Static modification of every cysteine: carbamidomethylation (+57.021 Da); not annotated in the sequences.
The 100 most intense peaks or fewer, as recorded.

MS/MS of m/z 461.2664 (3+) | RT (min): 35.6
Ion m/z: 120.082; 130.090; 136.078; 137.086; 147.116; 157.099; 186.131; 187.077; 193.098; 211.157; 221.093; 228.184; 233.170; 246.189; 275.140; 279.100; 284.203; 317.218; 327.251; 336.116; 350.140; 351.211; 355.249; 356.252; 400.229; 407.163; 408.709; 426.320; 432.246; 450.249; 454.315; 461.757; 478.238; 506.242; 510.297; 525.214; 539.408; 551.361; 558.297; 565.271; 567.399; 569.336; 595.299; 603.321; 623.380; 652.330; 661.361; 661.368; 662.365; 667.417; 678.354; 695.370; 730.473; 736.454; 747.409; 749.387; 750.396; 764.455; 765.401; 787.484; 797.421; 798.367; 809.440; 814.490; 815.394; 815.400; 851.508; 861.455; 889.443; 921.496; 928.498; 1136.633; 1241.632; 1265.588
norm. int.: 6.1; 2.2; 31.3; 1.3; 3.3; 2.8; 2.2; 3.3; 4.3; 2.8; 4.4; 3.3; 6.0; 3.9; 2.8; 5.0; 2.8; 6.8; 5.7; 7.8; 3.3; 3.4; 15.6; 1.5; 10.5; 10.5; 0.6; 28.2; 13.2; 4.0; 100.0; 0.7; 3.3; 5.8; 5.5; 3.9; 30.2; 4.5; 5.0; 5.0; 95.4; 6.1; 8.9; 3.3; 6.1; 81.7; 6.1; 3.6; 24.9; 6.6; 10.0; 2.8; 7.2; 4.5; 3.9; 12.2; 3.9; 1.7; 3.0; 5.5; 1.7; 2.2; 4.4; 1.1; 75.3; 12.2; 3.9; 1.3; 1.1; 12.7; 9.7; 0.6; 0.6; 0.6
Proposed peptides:
* RVVVLYGYDAVK, probability 0.99
Modified residues: none
Formula: C65H104N16O17
Calculated monoisotopic mass: 1380.7765 Da
Explained intensity: 65%
Neutral mass: 1380.777 Da
Order not shown by the fragments: R1-V3, A10-K12
Fragment annotation: y3 (317.218); y4 (432.246); y6 (652.330); y7 (815.394); b3 (355.249); b4 (454.315); b5 (567.399); b5²⁺ (284.203); b7 (787.484); y7-NH3 (798.367); a2 (228.184); a3 (327.251); a4 (426.320); a5 (539.408); int(YG-CO) (193.098); int(YG) (221.093); int(YD) (279.100); immonium Y (136.078); b3 iso1 (356.252)

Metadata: The proteins had been digested by trypsin.